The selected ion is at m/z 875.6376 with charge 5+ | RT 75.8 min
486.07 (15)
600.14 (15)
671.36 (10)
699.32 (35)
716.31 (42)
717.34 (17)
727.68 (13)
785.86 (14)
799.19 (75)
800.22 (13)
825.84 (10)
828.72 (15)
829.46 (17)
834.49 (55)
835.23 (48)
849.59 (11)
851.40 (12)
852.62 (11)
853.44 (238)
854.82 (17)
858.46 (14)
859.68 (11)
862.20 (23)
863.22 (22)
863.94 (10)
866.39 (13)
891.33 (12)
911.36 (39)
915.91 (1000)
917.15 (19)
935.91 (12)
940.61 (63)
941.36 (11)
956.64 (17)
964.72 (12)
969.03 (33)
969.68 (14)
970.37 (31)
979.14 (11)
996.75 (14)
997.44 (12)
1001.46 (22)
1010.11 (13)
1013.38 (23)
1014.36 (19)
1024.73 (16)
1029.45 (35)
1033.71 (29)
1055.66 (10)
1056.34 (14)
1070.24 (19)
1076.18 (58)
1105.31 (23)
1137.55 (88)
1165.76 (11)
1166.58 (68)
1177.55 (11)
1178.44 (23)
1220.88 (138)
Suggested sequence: LMEENVYSPFQEYVYKPVMDMIAGSGKPAEEEQKPLVK
Reliability: very likely, 90%
Runners-up: none
Modifications: none | Error: +4.7 ppm | Bonds covered: 4 of 37
Annotation:
915.91,y25^3+
799.19,y15^2+
834.49,y16^2+
716.31,b6
699.32,b6-17
717.34,b6 isotope

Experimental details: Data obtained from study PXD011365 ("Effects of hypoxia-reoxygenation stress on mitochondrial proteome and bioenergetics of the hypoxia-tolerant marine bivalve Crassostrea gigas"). Organism of origin: Magallana gigas. Experimental condition: material: gill mitochondria. Proteins were cut into peptides with trypsin. Fragment ions were generated by CID. Fragment masses are of low resolution, good to about 0.5 m/z.